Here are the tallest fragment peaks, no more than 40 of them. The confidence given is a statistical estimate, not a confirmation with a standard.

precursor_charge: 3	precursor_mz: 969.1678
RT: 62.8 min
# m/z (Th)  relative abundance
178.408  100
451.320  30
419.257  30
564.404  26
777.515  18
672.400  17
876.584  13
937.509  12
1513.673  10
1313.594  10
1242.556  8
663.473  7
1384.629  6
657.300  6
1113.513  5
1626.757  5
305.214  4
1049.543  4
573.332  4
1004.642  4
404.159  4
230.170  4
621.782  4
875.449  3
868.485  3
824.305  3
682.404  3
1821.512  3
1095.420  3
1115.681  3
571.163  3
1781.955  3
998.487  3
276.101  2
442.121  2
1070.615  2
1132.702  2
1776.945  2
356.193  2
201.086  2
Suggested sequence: (tmtpro)-NPGVGN(-nh3)GDDEAAELM(ox)QQVNVLK(tmtpro)
P(correct): 70%
Peak identities:
- y1, 451.32
- y2, 564.40
- y3, 663.47
- y4, 777.52
- y5, 876.58
- y6, 1004.64
- y7, 1132.70
- b1, 419.26
- b3, 573.33
- b4, 672.40
- b8, 998.49
- b9, 1113.51
- b10, 1242.56
- b11, 1313.59
- b12, 1384.63
- b13, 1513.67
- b14, 1626.76
- y7-NH3, 1115.68
- int. EA, 201.09
- int. M(ox)Q, 276.10
- int. QQV, 356.19
- int. M(ox)QQ, 404.16
- whole tag, 305.21

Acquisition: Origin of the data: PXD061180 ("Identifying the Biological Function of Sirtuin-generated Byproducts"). The sample was sourced from Homo sapiens. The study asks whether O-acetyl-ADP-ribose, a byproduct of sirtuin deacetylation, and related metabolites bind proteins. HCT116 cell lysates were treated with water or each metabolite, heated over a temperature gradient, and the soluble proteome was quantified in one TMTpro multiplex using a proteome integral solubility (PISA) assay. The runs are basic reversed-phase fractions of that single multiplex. The sample: strain: HCT116; material: cell lysate; extract: soluble fraction after 48-58 °C heat gradient; multiplexed treatments: water control, O-acetyl-ADP-ribose, ADP-ribose, nicotinamide, NAD, AMP (1 mM each). Digestion protease: trypsin. Instrument: Orbitrap Fusion Lumos; fragmentation: HCD.